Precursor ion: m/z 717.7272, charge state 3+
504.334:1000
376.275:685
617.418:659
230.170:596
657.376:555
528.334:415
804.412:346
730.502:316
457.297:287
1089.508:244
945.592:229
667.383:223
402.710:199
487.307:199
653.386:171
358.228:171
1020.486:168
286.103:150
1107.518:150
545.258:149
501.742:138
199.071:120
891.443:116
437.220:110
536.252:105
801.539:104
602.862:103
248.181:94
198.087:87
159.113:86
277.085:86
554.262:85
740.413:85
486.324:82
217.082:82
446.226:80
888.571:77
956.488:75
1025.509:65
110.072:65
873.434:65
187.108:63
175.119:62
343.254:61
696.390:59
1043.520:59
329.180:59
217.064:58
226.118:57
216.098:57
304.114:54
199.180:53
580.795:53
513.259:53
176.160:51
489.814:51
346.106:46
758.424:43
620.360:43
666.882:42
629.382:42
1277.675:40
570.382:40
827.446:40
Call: (+229.16)-QVAEM(+15.99)SESVGSALIQK(+229.16)
Reliability: 0.99
Molecular formula: C86[13C]8H161N21[15N]2O31S
Precursor error: -2.8 ppm
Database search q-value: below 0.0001
Protein: Long-chain-fatty-acid--CoA ligase (ACSL1, A0A9L0S9A9)
Species: Equus caballus
Assignments: y1 = 376.28; y2 = 504.33; y3 = 617.42; y4 = 730.50; y5 = 801.54; y6 = 888.57; y7 = 945.59; b1 = 358.23; b2 = 457.30; b3 = 528.33; b4 = 657.38; b5 = 804.41; b6 = 891.44; b7 = 1020.49; b8 = 1107.52; y2-18 = 486.32; y2-17 = 487.31; b5-64 = 740.41; b6-64 = 827.45; b6-18 = 873.43; b7-64 = 956.49; b8-64 = 1043.52; b8-18 = 1089.51; a4 = 629.38; int. SV-28 = 159.11; int. SV = 187.11; int. GSA-18 = 198.09; int. SE-18 = 199.07; int. GSA = 216.10; int. SE = 217.08; int. EM(+15.99) = 277.09; int. SES-18 = 286.10; int. SES = 304.11; int. GSAL = 329.18; cleaved tag = 230.17

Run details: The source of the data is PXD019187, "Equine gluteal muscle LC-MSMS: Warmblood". The sample was obtained from Equus caballus. Sample details: strain: Warmblood; material: gluteus medius muscle; mixed groups: myofibrillar myopathy and control horses in one TMT10 set; extract: RIPA buffer protein extract, tryptic peptides. Protein digestion was performed with trypsin. For these measurements the instrument was Q Exactive HF.